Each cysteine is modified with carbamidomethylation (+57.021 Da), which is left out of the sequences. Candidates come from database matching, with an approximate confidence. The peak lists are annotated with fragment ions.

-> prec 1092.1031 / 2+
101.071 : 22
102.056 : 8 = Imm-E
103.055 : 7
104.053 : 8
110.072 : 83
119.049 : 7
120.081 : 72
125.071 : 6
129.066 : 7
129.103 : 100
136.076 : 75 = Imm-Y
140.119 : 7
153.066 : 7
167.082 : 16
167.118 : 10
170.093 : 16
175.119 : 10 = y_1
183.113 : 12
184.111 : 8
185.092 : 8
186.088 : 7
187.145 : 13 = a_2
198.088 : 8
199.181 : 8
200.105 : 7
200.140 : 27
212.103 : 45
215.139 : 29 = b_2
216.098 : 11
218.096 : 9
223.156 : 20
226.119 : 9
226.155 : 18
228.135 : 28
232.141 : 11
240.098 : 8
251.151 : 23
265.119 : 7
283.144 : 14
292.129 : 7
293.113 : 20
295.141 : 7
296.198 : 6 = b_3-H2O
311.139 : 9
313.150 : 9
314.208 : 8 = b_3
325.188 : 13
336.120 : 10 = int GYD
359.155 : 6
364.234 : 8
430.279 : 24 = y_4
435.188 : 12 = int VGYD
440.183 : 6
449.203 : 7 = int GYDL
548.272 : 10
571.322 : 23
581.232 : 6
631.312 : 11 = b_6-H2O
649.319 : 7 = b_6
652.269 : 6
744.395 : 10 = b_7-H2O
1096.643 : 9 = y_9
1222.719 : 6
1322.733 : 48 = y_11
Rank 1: TLVGYDLVPEPK(succ)IIDAALR, probability 40%

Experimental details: Species sampled: Mus musculus. Enzyme: trypsin. Instrument and fragmentation method: Q Exactive HF, HCD.